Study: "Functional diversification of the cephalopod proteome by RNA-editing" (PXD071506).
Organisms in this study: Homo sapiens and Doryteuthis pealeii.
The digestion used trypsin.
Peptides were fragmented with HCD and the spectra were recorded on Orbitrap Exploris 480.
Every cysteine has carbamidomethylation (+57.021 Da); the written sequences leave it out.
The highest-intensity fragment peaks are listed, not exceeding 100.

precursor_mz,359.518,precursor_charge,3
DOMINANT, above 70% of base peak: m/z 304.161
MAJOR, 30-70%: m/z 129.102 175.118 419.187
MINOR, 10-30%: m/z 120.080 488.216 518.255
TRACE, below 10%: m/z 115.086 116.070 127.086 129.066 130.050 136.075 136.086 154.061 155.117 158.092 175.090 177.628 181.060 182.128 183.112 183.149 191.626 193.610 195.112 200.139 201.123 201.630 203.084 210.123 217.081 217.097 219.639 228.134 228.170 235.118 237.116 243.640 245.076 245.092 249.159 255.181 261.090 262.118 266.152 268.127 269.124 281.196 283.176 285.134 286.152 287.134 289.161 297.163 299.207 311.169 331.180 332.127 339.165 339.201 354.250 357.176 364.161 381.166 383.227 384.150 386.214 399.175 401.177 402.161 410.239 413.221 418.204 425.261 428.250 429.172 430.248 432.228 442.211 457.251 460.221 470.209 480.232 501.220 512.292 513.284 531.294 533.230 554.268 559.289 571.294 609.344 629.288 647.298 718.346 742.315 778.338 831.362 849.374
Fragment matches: 175.118 y1 +R, 304.161 y2 +E, 419.187 y3 +D, 518.255 y4 +V, 647.298 y5 +E, 778.338 y6 +M, 849.374 y7 +A, 228.170 b2 +VK, 299.207 b3 +A, 430.248 b4 +M, 559.289 b5 +E, 158.092 y1-NH3, 286.152 y2-H2O, 287.134 y2-NH3, 401.177 y3-H2O, 402.161 y3-NH3, 629.288 y5-H2O, 831.362 y7-H2O, 480.232 y8-H2O++, 281.196 b3-H2O, 413.221 b4-NH3, 531.294 a5, 175.090 internal-AM-CO, 200.139 internal-KA, 203.084 internal-AM, 217.081 internal-DE-CO, 245.076 internal-DE, 261.090 internal-ME, 331.180 internal-KAM, 332.127 internal-AME, 460.221 internal-KAME
ID: VKAMEVDER (confidence 0.99)
PTMs: none
Calculated monoisotopic mass: 1075.5332 Da
Explained intensity: 53%
Bonds covered: 7 of 8
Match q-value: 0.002